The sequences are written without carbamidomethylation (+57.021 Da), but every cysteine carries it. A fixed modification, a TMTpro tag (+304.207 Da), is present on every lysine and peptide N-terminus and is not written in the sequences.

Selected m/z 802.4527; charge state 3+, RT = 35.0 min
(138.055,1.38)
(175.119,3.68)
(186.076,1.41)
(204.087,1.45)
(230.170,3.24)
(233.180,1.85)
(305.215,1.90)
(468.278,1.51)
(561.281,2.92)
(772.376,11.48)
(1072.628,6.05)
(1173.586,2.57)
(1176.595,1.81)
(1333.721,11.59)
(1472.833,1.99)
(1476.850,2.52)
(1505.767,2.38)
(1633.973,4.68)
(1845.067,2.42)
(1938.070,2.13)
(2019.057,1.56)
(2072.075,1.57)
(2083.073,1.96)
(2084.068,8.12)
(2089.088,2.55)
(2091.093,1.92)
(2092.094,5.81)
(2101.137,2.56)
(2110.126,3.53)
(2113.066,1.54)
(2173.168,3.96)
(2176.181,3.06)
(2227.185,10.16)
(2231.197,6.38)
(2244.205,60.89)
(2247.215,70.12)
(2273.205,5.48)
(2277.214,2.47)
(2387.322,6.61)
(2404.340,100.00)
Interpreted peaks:
  175.119 y1
  561.281 y5
  772.376 y7
  1333.721 y9
  1505.767 y11
  1938.070 y12
  468.278 b1
  1072.628 b4
  1633.973 b6
  1845.067 b8
  305.215 whole tag
Leading candidate: YKGDKEPNPASMR (0.90)
PTMs: only the fixed ones; Formula: C87[13C]21H176N22[15N]6O30S; Calculated monoisotopic mass: 2404.3355 Da; Explained intensity: 14%; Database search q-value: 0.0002

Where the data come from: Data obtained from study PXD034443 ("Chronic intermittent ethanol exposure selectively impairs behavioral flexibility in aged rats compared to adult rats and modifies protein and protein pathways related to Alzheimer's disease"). Organism(s): Rattus norvegicus. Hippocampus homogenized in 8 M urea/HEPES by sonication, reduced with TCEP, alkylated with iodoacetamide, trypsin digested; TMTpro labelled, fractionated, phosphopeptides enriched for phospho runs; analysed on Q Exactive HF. Conditions of this sample: material: hippocampus; time: aged (70 weeks old at start); tmt mix: ethanol gavage and water gavage rats; fraction: 12. Protease used: trypsin. What were the spectra measured on? Q Exactive HF.